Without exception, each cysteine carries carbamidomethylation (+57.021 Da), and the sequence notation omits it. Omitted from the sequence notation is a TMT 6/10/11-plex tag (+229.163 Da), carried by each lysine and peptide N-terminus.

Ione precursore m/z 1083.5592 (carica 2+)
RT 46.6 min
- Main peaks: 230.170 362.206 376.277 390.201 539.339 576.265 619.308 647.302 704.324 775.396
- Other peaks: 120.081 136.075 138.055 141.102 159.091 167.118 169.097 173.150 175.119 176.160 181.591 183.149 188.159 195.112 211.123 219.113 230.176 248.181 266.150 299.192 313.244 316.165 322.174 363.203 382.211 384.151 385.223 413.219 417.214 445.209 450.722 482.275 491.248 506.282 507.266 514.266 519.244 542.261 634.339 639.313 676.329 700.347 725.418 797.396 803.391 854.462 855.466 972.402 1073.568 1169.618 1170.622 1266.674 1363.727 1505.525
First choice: CEGAGVPPPAFEWYK (0.99)
PTMs: only the fixed ones; Theoretical neutral mass: 2165.1021 Da; Error: +0.8 ppm; Protein's organism: Rattus norvegicus; Observed mass: 2165.104 Da; Order taken from the database: P9-F11
Marked peaks: 120.081 is Imm-F, 136.075 is Imm-Y, 141.102 is internal-PA-28, 159.091 is Imm-W, 167.118 is internal-PP-28, 169.097 is internal-PA, 195.112 is internal-PP, 219.113 is internal-AF, 230.170 is cleaved tag, 266.150 is internal-PPA, 316.165 is internal-PAF, 362.206 is a1, 363.203 is internal-PPPA, 376.277 is y1, 390.201 is b1, 413.219 is internal-PPAF, 445.209 is internal-PAFE, 491.248 is a2, 519.244 is b2, 539.339 is y2, 542.261 is internal-PPAFE, 576.265 is b3, 619.308 is a4, 639.313 is internal-PPPAFE, 647.302 is b4, 676.329 is a5, 704.324 is b5, 725.418 is y3, 775.396 is a6, 803.391 is b6, 854.462 is y4, 1169.618 is y7, 1170.622 is y7 isotope, 1266.674 is y8, 1363.727 is y9

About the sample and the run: Taxon: Rattus norvegicus. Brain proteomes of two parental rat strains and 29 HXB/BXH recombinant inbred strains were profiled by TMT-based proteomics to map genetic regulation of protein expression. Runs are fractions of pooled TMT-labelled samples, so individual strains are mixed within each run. For digestion, trypsin was used. The measurements used Orbitrap Fusion as the mass spectrometer and HCD for fragmentation.